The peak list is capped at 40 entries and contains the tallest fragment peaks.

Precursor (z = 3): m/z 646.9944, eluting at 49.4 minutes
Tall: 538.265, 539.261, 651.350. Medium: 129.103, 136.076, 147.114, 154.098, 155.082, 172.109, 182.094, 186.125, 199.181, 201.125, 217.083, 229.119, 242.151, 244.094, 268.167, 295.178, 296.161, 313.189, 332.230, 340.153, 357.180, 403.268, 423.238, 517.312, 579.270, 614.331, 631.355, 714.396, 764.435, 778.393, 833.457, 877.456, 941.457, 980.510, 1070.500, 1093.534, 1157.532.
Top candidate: QALQDLLSEYM[+15.9949]NNAGKK [99%]
Calculated monoisotopic mass: 1937.9517 Da
Mass error: +5.0 ppm
Intensity explained: 86%
Backbone bonds with an ion: 10 of 16
Organism: Homo sapiens
Order not fixed by the main ion series: Q1-L3, Q4-L7, G15-K16
Assigned peaks:
* 129.103 = y1-H2O
* 136.076 = immonium Y
* 147.114 = y1
* 172.109 = a2
* 182.094 = b2-H2O
* 186.125 = GK internal
* 201.125 = LS internal
* 217.083 = SE internal
* 229.119 = DL internal
* 242.151 = LQ internal
* 244.094 = QD internal
* 295.178 = b3-H2O
* 296.161 = b3-NH3
* 313.189 = b3
* 332.230 = y3
* 357.180 = LQD internal
* 403.268 = y4
* 423.238 = b4-H2O
* 517.312 = y5
* 538.265 = b5-H2O
* 579.270 = y10++
* 614.331 = y6-NH3
* 631.355 = y6
* 651.350 = b6-H2O
* 714.396 = y7-CH4SO
* 764.435 = b7-H2O
* 778.393 = y7
* 877.456 = y8-CH4SO
* 941.457 = y8
* 980.510 = b9-H2O
* 1070.500 = y9
* 1093.534 = y10-CH4SO
* 1157.532 = y10

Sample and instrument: Source species: Homo sapiens. Protein cleavage by trypsin. Which fragmentation method? HCD.